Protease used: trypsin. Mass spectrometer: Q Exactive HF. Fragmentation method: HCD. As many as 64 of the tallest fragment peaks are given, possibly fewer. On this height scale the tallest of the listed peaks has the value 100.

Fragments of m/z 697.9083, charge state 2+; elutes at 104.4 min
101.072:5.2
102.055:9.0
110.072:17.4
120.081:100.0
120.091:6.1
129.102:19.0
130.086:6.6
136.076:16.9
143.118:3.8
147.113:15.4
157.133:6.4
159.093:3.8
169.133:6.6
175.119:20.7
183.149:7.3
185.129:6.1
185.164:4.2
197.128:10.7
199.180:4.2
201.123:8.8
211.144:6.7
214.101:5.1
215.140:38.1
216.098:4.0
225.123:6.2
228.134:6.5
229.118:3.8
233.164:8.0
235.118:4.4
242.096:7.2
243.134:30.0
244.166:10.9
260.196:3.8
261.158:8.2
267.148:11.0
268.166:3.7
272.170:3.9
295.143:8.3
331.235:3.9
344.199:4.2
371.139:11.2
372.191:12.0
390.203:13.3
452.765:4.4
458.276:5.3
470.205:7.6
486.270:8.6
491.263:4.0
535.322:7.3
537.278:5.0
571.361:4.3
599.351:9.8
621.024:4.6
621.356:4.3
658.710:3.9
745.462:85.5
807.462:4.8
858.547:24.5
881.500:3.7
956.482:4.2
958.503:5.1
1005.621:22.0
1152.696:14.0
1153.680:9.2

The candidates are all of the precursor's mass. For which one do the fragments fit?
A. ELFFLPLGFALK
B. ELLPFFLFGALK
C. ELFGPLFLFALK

(A)
Matched fragment ions of the b and y series: 11 for A, 6 for B and 7 for C.

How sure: very high
Labelled peaks:
a1	102.055
F immonium	120.081
y1-18	129.102
y1-17	130.086
y1	147.113
internal AL-28	157.133
internal LP-28	183.149
internal AL	185.129
internal LP	211.144
a2	215.140
b2-18	225.123
internal LF-28	233.164
b2	243.134
y2	260.196
internal LF	261.158
internal FF-28	267.148
internal PLG	268.166
internal FF	295.143
y3	331.235
b3-18	372.191
b3	390.203
internal PLGFA	486.270
y5	535.322
b4	537.278
y7	745.462
y8	858.547
y9	1005.621
y10	1152.696